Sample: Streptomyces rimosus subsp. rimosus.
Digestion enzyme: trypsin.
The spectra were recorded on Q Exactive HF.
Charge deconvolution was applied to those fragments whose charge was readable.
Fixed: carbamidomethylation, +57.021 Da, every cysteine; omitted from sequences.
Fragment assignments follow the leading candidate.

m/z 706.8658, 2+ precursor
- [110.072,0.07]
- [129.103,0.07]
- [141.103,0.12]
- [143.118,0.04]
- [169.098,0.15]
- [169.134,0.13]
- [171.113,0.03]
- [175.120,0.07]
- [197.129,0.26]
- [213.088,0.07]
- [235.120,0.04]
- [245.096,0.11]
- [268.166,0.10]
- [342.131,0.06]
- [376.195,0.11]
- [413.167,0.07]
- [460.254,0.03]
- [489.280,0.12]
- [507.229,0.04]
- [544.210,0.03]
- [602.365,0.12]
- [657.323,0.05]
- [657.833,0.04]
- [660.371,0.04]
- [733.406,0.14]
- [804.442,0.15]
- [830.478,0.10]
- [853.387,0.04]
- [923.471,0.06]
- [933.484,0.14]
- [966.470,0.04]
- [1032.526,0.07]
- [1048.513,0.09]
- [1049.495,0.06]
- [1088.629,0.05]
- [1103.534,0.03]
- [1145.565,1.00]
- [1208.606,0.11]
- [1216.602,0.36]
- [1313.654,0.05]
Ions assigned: internal PA-CO 141.103 | internal PA 169.098 | a2 169.134 | y1 175.120 | b2 197.129 | internal PD 213.088 | b3 268.166 | internal PDE 342.131 | y4 376.195 | internal APDE 413.167 | y5 489.280 | internal PDEAM 544.210 | y6 602.365 | y7 733.406 | y8 804.442 | y9 933.484 | y10 1048.513 | y11 1145.565 | y12 1216.602 | y13 1313.654
Top candidate: VPAPDEAMLISGGR
Probability correct: 99%
Modifications: none; Precursor mass error: +2.9 ppm; Intensity explained: 75%; Backbone bonds with an ion: 11 of 13; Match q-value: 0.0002; Source protein: SPFH domain / Band 7 family protein (SRIMR7_17905, A0ABY3Z2F7); Precursor neutral mass: 1411.717 Da; Residues whose order the peaks leave open: S11-G13